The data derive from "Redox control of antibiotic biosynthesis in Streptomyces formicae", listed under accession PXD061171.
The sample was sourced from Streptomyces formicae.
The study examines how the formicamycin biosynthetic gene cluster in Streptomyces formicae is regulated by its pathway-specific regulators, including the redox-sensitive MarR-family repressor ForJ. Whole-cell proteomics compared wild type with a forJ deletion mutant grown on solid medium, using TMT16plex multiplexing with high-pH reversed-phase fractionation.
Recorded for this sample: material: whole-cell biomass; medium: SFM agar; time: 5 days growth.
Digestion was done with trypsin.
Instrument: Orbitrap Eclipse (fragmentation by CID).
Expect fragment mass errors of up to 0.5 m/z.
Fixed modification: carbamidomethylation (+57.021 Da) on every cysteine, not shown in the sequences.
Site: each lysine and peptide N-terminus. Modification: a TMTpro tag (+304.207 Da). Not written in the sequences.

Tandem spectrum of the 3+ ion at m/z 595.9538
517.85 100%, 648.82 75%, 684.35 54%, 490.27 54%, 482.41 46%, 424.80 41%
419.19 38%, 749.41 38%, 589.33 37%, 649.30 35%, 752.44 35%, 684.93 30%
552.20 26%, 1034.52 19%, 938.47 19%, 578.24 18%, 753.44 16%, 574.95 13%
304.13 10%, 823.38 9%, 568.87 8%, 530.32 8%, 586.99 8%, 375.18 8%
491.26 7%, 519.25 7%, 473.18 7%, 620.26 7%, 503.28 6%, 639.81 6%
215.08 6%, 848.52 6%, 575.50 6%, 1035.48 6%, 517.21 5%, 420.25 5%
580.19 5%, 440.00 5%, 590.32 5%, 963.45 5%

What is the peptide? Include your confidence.
1) DEAEVDAYVADER, probability 99%

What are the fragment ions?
{"304.13": "y2", "375.18": "b4 2+", "419.19": "y3", "424.80": "b5 2+", "482.41": "b6 2+", "490.27": "y4", "491.26": "y4 isotope", "517.85": "b7 2+", "519.25": "y9 2+", "574.95": "y10-H2O 2+", "589.33": "y5", "620.26": "b3", "639.81": "b9-H2O 2+", "648.82": "b9 2+", "749.41": "b4", "752.44": "y6", "753.44": "y6 isotope", "823.38": "y7", "848.52": "b5", "938.47": "y8", "963.45": "b6", "1034.52": "b7", "1035.48": "b7 isotope"}

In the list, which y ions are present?
y2, y3, y4, y5, y6, y7, y8 and y9.

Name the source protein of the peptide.
Lysophospholipase, Monoglyceride lipase, putative (KY5_7181, A0A291QKG1), residues 222 to 234.

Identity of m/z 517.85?
Ion: b7 2+. m/z: 517.85. Corresponds to the first 7 residues (DEAEVDA), charge 2+.

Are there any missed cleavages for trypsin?
No missed cleavages.